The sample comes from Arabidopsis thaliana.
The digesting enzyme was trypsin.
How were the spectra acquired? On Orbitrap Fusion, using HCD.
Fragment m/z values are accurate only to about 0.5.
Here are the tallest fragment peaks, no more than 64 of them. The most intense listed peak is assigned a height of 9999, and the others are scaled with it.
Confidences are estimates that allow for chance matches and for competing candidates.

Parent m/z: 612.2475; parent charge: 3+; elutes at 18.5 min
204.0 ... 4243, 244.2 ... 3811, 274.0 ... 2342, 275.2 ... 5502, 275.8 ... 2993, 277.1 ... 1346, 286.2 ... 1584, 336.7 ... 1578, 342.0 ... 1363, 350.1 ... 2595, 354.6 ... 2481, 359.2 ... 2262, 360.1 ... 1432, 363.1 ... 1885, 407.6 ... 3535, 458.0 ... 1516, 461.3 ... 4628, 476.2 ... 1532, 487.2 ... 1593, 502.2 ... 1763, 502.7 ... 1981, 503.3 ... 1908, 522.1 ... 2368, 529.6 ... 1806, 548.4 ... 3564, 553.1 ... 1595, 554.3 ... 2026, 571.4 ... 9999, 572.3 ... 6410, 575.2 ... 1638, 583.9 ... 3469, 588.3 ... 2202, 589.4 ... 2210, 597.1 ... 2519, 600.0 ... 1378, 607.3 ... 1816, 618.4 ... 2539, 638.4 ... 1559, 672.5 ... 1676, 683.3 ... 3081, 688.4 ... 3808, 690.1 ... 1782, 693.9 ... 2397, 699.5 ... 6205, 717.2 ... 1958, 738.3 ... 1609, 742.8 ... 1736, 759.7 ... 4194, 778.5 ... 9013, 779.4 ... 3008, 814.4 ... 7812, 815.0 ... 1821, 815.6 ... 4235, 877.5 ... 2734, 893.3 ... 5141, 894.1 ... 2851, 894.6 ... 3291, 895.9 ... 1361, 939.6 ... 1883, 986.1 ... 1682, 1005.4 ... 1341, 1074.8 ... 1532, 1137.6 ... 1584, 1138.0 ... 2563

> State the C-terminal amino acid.
Lysine (K)

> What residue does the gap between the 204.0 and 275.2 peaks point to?
The observed gap, 71.2, agrees with the residue mass of alanine (A), 71.0.

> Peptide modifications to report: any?
None.

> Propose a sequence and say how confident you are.
  SRDPDQDQDDDSGEAGK: 0.99

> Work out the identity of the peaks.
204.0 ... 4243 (y2), 244.2 ... 3811 (b2), 274.0 ... 2342 (?), 275.2 ... 5502 (y3), 275.8 ... 2993 (?), 277.1 ... 1346 (?), 286.2 ... 1584 (b5^2), 336.7 ... 1578 (?), 342.0 ... 1363 (?), 350.1 ... 2595 (b6^2), 354.6 ... 2481 (?), 359.2 ... 2262 (b3), 360.1 ... 1432 (?), 363.1 ... 1885 (?), 407.6 ... 3535 (b7^2), 458.0 ... 1516 (?), 461.3 ... 4628 (y5), 476.2 ... 1532 (?), 487.2 ... 1593 (?), 502.2 ... 1763 (?), 502.7 ... 1981 (?), 503.3 ... 1908 (?), 522.1 ... 2368 (?), 529.6 ... 1806 (b9^2), 548.4 ... 3564 (y6), 553.1 ... 1595 (?), 554.3 ... 2026 (b5-NH3), 571.4 ... 9999 (b5), 572.3 ... 6410 (?), 575.2 ... 1638 (?), 583.9 ... 3469 (?), 588.3 ... 2202 (?), 589.4 ... 2210 (?), 597.1 ... 2519 (?), 600.0 ... 1378 (?), 607.3 ... 1816 (?), 618.4 ... 2539 (?), 638.4 ... 1559 (?), 672.5 ... 1676 (?), 683.3 ... 3081 (?), 688.4 ... 3808 (?), 690.1 ... 1782 (?), 693.9 ... 2397 (?), 699.5 ... 6205 (b6), 717.2 ... 1958 (?), 738.3 ... 1609 (?), 742.8 ... 1736 (?), 759.7 ... 4194 (?), 778.5 ... 9013 (y8), 779.4 ... 3008 (y8 M+1), 814.4 ... 7812 (b7), 815.0 ... 1821 (?), 815.6 ... 4235 (?), 877.5 ... 2734 (?), 893.3 ... 5141 (y9), 894.1 ... 2851 (y9 M+1), 894.6 ... 3291 (?), 895.9 ... 1361 (?), 939.6 ... 1883 (?), 986.1 ... 1682 (?), 1005.4 ... 1341 (?), 1074.8 ... 1532 (?), 1137.6 ... 1584 (?), 1138.0 ... 2563 (?)

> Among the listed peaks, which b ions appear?
b2, b3, b5, b6, b7 and b9.

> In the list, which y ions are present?
y2, y3, y5, y6, y8 and y9.